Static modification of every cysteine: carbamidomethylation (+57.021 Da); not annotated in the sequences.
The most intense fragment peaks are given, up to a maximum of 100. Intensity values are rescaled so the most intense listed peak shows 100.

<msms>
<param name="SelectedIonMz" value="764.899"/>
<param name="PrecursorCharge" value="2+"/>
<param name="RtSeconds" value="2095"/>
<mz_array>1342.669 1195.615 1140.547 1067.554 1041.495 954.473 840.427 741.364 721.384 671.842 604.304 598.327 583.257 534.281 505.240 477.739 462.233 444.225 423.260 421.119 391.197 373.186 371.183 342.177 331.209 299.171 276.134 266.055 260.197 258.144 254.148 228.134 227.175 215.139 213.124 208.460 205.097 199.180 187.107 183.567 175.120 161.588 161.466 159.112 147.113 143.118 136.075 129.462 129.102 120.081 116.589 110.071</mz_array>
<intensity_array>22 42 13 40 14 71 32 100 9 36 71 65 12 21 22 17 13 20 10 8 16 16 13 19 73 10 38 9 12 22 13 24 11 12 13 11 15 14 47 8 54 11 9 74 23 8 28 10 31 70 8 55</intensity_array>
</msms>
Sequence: SVFGALNVHGTDGVR
Probability correct: 99%
Chemical formula: C66H105N21O21 | Theoretical neutral mass: 1527.7794 Da | Explained intensity: 71% | Bond coverage: 11 of 14 | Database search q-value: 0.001 | Observed mass: 1527.783 Da
Fragment ions:
175.120: y1
331.209: y3
604.304: y6
741.364: y7
371.183: y7²⁺
840.427: y8
954.473: y9
477.739: y9²⁺
1067.554: y10
534.281: y10²⁺
1195.615: y12
1342.669: y13
671.842: y13²⁺
721.384: y14²⁺
187.107: b2
391.197: b4
462.233: b5
373.186: b4-H2O
444.225: b5-H2O
159.112: a2
205.097: FG internal
228.134: LN internal
276.134: FGA internal
299.171: ALN internal
110.071: Imm-H
120.081: Imm-F

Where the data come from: Digestion: trypsin. Instrument: Q Exactive, HCD.